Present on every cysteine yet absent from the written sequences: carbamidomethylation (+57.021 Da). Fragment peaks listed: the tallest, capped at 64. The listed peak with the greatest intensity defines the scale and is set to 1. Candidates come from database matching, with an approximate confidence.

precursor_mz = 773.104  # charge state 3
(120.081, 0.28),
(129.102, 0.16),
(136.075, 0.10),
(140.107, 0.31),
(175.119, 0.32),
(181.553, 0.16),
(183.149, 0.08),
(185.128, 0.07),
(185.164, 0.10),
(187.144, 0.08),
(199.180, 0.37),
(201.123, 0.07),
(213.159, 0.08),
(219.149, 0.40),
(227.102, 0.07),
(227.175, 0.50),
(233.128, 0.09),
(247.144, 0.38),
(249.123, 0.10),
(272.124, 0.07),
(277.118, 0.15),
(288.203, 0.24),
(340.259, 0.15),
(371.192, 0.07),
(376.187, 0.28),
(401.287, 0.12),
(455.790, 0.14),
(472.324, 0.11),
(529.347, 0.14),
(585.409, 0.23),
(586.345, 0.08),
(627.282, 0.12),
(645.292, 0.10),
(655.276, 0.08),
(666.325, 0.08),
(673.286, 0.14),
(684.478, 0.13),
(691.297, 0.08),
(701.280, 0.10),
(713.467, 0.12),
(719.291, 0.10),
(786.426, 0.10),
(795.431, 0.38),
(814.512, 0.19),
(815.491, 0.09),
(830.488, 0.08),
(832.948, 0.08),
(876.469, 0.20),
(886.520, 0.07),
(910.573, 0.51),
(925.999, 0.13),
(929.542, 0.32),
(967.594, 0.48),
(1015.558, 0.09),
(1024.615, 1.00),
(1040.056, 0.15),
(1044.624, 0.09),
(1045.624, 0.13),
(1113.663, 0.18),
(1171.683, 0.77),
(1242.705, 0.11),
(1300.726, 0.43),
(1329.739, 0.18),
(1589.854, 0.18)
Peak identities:
| m/z | ion |
|---|---|
| 175.119 | y(1) +R |
| 288.203 | y(2) +L |
| 401.287 | y(3) +I |
| 529.347 | y(4) +Q |
| 713.467 | y(5) +K[+56.0262] |
| 814.512 | y(6) +T |
| 929.542 | y(7) +D |
| 1113.663 | y(8) +K[+56.0262] |
| 1242.705 | y(9) +E |
| 1329.739 | y(10) +S |
| 1589.854 | y(12) +PY |
| 795.431 | y(12)^2 |
| 227.175 | b(2) +LL |
| 340.259 | b(3) +I |
| 1015.558 | b(17)^2 |
| 786.426 | y(12)-18^2 |
| 199.180 | a(2) |
| 136.075 | Y immonium |
Possible identities:
1. LLIVSTTPYSEK[+56.0262]DTK[+56.0262]QILR (0.90)
Modifications: propionylation on K12 and propionylation on K15 | Monoisotopic mass: 2316.2941 Da | Intensity explained: 30% | Backbone bonds with an ion: 13 of 18 | Protein's organism: Homo sapiens | Measured neutral mass: 2316.290 Da

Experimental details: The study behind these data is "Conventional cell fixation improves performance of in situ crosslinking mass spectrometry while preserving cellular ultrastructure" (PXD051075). Organisms in this study: Escherichia coli and Homo sapiens. Experimental condition: strain: A549; material: cells; treatment: 4% formaldehyde fixation; dose: 1 mM labeling reagent; time: 30 min labeling; medium: Ham's F-12K with 10% FBS. The digest was prepared with trypsin. Spectra from Orbitrap Eclipse, fragmentation method HCD.